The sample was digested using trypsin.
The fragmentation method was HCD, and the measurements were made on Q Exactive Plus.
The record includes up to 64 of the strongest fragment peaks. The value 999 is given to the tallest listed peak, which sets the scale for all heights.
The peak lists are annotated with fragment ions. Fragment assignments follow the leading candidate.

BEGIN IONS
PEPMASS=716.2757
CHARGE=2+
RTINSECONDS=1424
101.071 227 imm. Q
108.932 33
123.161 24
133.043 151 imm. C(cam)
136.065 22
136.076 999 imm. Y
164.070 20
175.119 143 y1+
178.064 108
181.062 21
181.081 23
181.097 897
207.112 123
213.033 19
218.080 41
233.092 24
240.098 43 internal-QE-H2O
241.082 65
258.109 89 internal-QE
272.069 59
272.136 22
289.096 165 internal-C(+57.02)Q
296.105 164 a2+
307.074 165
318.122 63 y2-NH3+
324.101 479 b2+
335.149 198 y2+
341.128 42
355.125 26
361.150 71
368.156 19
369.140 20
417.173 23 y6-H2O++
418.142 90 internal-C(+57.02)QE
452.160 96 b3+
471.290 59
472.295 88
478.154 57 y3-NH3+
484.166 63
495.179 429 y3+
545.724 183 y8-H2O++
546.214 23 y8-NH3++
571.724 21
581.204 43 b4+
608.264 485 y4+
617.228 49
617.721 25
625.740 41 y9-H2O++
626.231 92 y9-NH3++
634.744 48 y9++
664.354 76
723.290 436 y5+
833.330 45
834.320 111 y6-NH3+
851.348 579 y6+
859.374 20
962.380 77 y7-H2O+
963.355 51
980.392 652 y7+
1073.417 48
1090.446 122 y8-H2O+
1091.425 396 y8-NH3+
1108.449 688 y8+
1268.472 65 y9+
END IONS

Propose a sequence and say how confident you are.
YC(+57.02)QEQDLC(+57.02)C(+57.02)R, probability 0.99